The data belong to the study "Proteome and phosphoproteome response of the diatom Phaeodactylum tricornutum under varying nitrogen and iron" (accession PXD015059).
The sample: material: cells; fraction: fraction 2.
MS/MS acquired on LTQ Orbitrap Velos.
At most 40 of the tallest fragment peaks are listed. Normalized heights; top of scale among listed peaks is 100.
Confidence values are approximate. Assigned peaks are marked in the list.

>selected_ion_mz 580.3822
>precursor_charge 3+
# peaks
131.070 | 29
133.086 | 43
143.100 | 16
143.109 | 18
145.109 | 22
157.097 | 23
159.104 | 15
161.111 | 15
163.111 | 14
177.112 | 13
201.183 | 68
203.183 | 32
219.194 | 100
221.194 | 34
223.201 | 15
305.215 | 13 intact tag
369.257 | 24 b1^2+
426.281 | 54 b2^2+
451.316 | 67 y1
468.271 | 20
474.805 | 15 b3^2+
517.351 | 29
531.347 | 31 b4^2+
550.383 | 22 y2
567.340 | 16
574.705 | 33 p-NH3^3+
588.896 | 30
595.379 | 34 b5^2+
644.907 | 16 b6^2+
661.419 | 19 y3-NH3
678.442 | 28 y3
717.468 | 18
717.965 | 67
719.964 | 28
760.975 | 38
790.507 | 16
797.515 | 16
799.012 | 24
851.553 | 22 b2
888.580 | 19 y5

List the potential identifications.
[iTRAQ8plex]-K[iTRAQ8plex]NPLQVK[iTRAQ8plex]
Estimated probability: 99%

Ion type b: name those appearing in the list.
b1, b2, b3, b4, b5 and b6.

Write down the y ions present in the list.
y1, y2, y3 and y5.

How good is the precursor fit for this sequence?
Expected m/z 580.3817; deviation +0.8 ppm.

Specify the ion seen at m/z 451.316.
Ion y1 is the peak at m/z 451.316: the last residue (K), charge 1+.